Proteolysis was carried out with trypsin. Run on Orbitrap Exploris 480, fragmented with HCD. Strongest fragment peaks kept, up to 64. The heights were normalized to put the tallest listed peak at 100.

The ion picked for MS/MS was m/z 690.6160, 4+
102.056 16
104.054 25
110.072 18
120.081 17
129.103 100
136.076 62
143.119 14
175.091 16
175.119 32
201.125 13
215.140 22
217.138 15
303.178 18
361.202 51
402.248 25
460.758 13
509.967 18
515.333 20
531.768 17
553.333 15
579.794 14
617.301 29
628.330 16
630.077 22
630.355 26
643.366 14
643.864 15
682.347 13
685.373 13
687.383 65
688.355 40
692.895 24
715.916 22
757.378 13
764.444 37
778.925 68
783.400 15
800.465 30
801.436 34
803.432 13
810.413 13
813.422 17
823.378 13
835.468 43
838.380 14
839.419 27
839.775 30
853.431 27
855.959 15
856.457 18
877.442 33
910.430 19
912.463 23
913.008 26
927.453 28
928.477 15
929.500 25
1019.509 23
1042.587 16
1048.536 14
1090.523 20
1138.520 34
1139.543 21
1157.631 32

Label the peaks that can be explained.
y1 +R = 175.119, y2 +Q = 303.178, y3 +V = 402.248, y4 +L = 515.333, y5 +D = 630.355, y6 +G = 687.383, y7 +L = 800.465, y8 +E = 929.500, y9 +I = 1042.587, y10 +D = 1157.631, y11^2 +K = 643.366, y12^2 +V = 692.895, y14^2 +GD = 778.925, y15^2 +I = 835.468, b8 = 813.422, b9 +N = 927.453, b10 +Y = 1090.523, y8-17 = 912.463, b9-17 = 910.430, E immonium = 102.056, Y immonium = 136.076, y11^2 iso1 = 643.864

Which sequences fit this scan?
#1 VDKVNAGENYIGDVKDIELGDLVQR (99%)

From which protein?
UDP-N-acetyl-D-glucosamine 6-dehydrogenase (DEACI_0263, A0A8S0XUQ6), residues 62 to 86.

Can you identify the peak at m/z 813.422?
m/z 813.422 represents b8, namely the first 8 residues (VDKVNAGE), charge 1+.

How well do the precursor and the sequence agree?
The m/z should be 690.6107 in theory, so the error is +7.7 ppm.